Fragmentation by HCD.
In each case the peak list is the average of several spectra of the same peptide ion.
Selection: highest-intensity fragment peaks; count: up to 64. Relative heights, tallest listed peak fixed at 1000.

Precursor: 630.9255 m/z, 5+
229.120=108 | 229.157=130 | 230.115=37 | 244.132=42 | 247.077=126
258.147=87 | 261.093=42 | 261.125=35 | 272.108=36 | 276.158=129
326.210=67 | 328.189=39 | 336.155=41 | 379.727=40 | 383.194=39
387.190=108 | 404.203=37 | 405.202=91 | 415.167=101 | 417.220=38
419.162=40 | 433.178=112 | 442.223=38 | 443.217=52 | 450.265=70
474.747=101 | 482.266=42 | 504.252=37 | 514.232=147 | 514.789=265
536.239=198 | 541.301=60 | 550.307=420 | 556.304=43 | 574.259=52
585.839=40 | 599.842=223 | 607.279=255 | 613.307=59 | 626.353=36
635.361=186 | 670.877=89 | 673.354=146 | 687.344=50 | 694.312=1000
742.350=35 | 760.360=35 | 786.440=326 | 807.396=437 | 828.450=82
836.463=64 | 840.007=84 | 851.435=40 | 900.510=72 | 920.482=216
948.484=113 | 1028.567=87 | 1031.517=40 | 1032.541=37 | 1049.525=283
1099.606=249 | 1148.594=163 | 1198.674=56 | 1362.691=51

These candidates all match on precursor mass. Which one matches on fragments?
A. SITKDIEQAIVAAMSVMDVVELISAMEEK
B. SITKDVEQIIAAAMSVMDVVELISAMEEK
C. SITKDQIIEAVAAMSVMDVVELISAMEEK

Option C. Matching b and y ions: 17 for A, 16 for B and 22 for C.

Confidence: 99%
Marked peaks: y6 at 694.312, y7 at 807.396, b10++ at 550.307, b7 at 786.440, y9 at 1049.525, b9++ at 514.789, y5 at 607.279, b10 at 1099.606, b11++ at 599.842, y8 at 920.482, y4 at 536.239, b12++ at 635.361, y10 at 1148.594, b6 at 673.354, y2 at 276.158, int. MD at 247.077, int. SVMD at 433.178, y3-H2O at 387.190, int. VE at 229.120, y3 at 405.202, b13++ at 670.877, b9 at 1028.567, y2-H2O at 258.147, b8++ at 450.265, b10-H2O++ at 541.301, b11 at 1198.674, int. DVVE at 443.217, y12 at 1362.691, int. ME at 261.093, int. KD at 244.132, int. SAME at 419.162, y9-H2O at 1031.517, int. VVE at 328.189, y7++ at 404.203, b12-H2O++ at 626.353